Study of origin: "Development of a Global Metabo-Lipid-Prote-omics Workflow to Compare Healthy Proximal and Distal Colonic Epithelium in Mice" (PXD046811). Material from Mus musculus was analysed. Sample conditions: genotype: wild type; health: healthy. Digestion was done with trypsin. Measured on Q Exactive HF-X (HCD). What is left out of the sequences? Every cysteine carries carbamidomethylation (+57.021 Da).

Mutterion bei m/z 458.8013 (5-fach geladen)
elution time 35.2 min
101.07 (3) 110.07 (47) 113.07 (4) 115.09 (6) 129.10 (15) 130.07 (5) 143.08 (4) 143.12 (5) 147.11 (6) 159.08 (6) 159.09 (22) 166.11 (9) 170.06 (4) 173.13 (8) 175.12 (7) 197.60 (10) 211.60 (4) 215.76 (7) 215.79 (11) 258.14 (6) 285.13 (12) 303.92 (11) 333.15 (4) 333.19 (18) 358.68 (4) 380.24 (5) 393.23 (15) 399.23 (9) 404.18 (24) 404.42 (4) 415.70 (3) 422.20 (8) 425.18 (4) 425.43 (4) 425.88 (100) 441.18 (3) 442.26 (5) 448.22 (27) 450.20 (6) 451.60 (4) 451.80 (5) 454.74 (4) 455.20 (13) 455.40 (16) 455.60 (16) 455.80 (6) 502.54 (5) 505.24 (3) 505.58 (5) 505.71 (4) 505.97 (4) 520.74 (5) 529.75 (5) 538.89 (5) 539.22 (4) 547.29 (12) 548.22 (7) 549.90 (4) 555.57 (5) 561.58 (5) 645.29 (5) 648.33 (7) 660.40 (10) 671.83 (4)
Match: HFHWGNSNDHGSEHTVDGTR
Confidence: near certain
Intensity explained: 46% | Bond coverage: 12 of 19 | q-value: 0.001 | Termini: one end was not made by the enzyme | Order not fixed by the main ion series: H1-F2, N6-D9, G11-E13, G18-T19
Fragment ions:
immonium H 110.07
internal GT 159.08
immonium W 159.09
y1 175.12
b3(2+) 211.60
b2 285.13
b5(2+) 333.15
y3 333.19
b3-H2O 404.18
b3 422.20
b7-NH3(2+) 425.18
y4 448.22
prec-H2O(5+) 455.20
prec-NH3(5+) 455.40
prec-NH3(5+) isotope 455.60
prec-NH3(5+) 2nd isotope 455.80
b13(3+) 502.54
y10-H2O(2+) 520.74
y10(2+) 529.75
b9-H2O(2+) 539.22
y5 547.29
b9(2+) 548.22
y16(3+) 561.58
y6 648.33